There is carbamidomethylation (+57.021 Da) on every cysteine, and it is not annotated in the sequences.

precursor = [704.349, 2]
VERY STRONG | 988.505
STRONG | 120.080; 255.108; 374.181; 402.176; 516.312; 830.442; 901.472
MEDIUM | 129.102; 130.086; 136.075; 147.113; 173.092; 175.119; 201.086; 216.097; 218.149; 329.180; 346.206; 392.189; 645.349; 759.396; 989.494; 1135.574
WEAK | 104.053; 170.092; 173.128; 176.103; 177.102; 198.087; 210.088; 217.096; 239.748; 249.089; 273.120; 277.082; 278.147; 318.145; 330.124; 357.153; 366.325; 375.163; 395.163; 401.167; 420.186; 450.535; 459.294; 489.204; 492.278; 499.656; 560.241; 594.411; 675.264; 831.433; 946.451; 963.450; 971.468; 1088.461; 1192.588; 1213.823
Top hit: GGTGFSAANEGLQAK [0.99]
Matched intensity: 66%; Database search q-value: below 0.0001; Protein match: Nitric oxide synthase-interacting protein zinc-finger domain-containing protein (TRIADDRAFT_22121, B3RT40)
Fragment ions:
imm. F: 120.080
y1-H2O: 129.102
y1-NH3: 130.086
y1: 147.113
b3-H2O: 198.087
b3: 216.097
y2: 218.149
b4-H2O: 255.108
b4: 273.120
y3-NH3: 329.180
y3: 346.206
a5: 392.189
b5-H2O: 402.176
b5: 420.186
y4: 459.294
b6-H2O: 489.204
y5: 516.312
b7-H2O: 560.241
y6: 645.349
y7: 759.396
y8: 830.442
y9: 901.472
y10-NH3: 971.468
y10: 988.505
y11: 1135.574
y12: 1192.588

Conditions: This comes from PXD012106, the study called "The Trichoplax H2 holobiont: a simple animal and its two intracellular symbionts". The sample derives from Trichoplax sp. H2. Conditions of this sample: material: whole animals. Digestion: trypsin. Note that the data were acquired on Q Exactive with HCD fragmentation.